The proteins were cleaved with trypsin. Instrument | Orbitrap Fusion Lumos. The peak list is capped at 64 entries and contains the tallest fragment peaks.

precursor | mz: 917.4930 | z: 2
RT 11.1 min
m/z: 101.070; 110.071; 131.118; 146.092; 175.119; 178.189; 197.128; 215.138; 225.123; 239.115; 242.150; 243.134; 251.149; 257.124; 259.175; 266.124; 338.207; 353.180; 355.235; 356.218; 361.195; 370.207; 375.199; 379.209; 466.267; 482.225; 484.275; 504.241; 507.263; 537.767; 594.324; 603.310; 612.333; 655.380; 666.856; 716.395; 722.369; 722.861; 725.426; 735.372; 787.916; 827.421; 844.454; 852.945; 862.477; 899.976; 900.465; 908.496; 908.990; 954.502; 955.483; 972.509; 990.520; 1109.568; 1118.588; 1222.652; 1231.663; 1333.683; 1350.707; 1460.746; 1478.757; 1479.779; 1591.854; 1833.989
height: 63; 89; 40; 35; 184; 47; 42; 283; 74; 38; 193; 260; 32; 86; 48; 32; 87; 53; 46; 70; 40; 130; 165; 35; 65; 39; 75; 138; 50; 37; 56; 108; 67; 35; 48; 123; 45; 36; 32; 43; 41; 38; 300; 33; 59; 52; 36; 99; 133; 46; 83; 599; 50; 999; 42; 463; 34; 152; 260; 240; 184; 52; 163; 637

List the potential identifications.
EILQQLHQQLVEAER
Probability: 99%
Next best: none

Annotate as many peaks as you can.
y9+ 1109.568
precursor+ 1833.989
y8+ 972.509
y10+ 1222.652
y7+ 844.454
a2+ 215.138
b2+ 243.134
y11+ 1350.707
y12-H2O+ 1460.746
int. LQ 242.150
y1+ 175.119
y12+ 1478.757
y3+ 375.199
y13+ 1591.854
y11-NH3+ 1333.683
y4+ 504.241
precursor-H2O++ iso1 908.990
int. LQQ 370.207
y6+ 716.395
y5+ 603.310
precursor-H2O++ 908.496
immonium H 110.071
b3-H2O+ 338.207
int. QQ 257.124
y8-NH3+ 955.483
b4+ 484.275
b2-H2O+ 225.123
b3+ 356.218
b5+ 612.333
b4-H2O+ 466.267
immonium Q 101.070
b7+ 862.477
b5-H2O+ 594.324
int. QQLH 507.263
y11-H2O++ 666.856
int. ILQ 355.235
y8-H2O+ 954.502
b9+ 1118.588
y13-NH3++ 787.916
y7-NH3+ 827.421
int. QLH 379.209
b6+ 725.426
int. HQ 266.124
int. LH 251.149

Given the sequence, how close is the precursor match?
Taking 917.4945 as the calculated m/z, the error equals -1.6 ppm.

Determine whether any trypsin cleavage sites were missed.
No missed sites.

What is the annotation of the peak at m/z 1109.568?
At m/z 1109.568: y9+, corresponding to the last 9 residues (HQQLVEAER), charge 1+.

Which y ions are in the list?
y1, y3, y4, y5, y6, y7, y8, y9, y10, y11, y12 and y13.